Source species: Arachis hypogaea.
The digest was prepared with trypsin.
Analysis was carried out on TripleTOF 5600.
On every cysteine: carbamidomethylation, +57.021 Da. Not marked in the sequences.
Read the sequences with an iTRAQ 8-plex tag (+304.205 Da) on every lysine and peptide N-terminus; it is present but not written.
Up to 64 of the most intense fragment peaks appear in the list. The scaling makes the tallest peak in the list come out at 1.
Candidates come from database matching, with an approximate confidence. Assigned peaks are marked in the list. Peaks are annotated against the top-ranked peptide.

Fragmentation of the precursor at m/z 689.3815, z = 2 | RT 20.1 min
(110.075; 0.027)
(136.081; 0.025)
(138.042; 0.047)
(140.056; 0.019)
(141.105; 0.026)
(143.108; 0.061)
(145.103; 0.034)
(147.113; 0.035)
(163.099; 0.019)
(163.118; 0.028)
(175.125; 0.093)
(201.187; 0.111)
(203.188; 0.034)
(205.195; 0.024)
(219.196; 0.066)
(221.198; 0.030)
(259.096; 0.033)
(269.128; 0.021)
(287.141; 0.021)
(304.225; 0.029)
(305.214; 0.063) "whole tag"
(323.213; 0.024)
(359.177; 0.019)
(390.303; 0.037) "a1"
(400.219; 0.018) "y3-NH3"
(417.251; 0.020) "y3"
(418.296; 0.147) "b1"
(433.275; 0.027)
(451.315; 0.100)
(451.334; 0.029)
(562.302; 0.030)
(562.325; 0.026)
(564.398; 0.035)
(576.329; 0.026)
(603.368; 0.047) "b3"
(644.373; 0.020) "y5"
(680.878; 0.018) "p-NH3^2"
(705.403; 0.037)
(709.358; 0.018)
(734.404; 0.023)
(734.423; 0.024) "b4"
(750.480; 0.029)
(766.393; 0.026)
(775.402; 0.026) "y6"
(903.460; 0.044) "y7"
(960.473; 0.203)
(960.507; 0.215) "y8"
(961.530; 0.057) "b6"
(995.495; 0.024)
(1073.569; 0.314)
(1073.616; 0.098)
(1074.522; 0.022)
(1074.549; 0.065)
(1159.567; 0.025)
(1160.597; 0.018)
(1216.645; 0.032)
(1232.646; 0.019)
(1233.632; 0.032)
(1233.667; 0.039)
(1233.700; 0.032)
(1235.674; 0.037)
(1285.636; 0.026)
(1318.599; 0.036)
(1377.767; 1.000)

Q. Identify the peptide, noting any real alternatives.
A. IGQMVQIER
Certainty: 98%
Other contenders: nothing close

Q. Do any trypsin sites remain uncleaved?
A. Zero.

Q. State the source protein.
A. Beta-glucosidase (Ahy_A10g047128, A0A445B1N9), residues 1292 to 1300 (other genes whose proteins hold it: 3).

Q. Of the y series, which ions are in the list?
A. y3, y5, y6, y7 and y8.

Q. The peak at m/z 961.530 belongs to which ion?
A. The peak at m/z 961.530 is assigned to b6, which represents the first 6 residues (IGQMVQ), charge 1+.